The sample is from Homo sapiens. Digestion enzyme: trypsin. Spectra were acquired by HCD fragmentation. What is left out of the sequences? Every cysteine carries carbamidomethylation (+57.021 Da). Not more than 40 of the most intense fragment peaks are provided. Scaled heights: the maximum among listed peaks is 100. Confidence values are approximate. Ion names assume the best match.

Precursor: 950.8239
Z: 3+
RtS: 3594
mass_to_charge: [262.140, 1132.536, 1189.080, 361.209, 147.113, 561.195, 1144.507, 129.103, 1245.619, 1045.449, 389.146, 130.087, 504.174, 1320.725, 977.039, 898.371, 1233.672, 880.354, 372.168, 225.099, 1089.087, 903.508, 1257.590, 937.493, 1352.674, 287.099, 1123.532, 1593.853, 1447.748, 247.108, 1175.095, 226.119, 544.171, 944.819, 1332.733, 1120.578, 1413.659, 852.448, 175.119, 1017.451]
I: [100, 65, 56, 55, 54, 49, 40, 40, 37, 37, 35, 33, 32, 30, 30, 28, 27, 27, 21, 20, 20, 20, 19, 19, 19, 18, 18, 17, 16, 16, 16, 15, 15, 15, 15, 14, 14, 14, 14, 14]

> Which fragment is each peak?
147.113 [y1], 262.140 [y2], 361.209 [y3], 1320.725 [y11], 1593.853 [y14], 903.508 [y16++], 977.039 [y17++], 1089.087 [y19++], 389.146 [b3], 504.174 [b4], 561.195 [b5], 898.371 [b8], 1045.449 [b9], 1144.507 [b10], 1257.590 [b11], 1132.536 [b20++], 1189.080 [b21++], 1245.619 [b22++], 1352.674 [b24++], 129.103 [y1-H2O], 130.087 [y1-NH3], 544.171 [b5-NH3], 880.354 [b8-H2O], 1413.659 [b13-H2O], 1123.532 [b20-H2O++], 247.108 [a2], 1017.451 [a9], 944.819 [parent-H2O+++], 225.099 [internal SH], 287.099 [internal NDG], 372.168 [internal SHF]

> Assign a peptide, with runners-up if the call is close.
[-17.0265]-QYNDGLSHFVISSVSPTRYELIVDK
Chance of being right: 99%
Alternatives: -

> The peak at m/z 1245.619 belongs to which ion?
Ion b22++ is the peak at m/z 1245.619: the first 22 residues (QYNDGLSHFVISSVSPTRYELI), charge 2+.

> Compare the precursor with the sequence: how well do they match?
The calculated m/z is 950.8151, so the error is +9.2 ppm.

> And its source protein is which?
Laminin subunit alpha-4 (LAMA4, Q16363), residues 1306 to 1330.

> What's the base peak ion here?
The peak at m/z 262.140 belongs to y2, i.e. the last 2 residues (DK), charge 1+.